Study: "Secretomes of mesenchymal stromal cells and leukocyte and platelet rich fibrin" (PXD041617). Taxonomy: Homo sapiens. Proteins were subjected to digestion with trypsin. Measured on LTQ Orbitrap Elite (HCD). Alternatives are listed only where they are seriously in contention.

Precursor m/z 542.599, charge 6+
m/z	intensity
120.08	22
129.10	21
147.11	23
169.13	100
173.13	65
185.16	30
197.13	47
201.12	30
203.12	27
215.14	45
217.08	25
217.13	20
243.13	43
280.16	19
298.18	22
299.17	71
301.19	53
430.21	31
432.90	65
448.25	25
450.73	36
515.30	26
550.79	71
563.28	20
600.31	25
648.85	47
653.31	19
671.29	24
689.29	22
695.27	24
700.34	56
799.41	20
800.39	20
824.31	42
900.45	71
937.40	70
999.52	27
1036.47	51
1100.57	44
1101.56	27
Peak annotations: y1 +K 147.11, y3 +PG 301.19, y4 +F 448.25, y5 +D 563.28, y6 +H 700.34, y7 +V 799.41, y8 +T 900.45, y8 2+ 450.73, y9 +V 999.52, y10 +T 1100.57, y10 2+ 550.79, y12 2+ +PV 648.85, y12 3+ 432.90, b2 +LE 243.13, b6 689.29, y1-H2O 129.10, b6-H2O 671.29, a2 215.14, int VP-CO 169.13, int VT-CO 173.13, int VP 197.13, int VT 201.12, int ES 217.08, int PVT-H2O 280.16, int PVT 298.18, F immonium 120.08
Peptide call: LESEETMVLEAHDAQGDVPVTVTVHDFPGK [90%]
Elemental formula: C141H220N36O50S | Monoisotopic mass: 3249.5500 Da | Explained intensity: 68% | Bonds covered: 12 of 29 | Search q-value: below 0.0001 | Protein match: Complement C3 (C3, P01024) | Protein's organism: Homo sapiens | Neutral mass: 3249.550 Da | Stretches of unproven order: L1-E2, S3-T6, M7-V18, P19-V20, P28-G29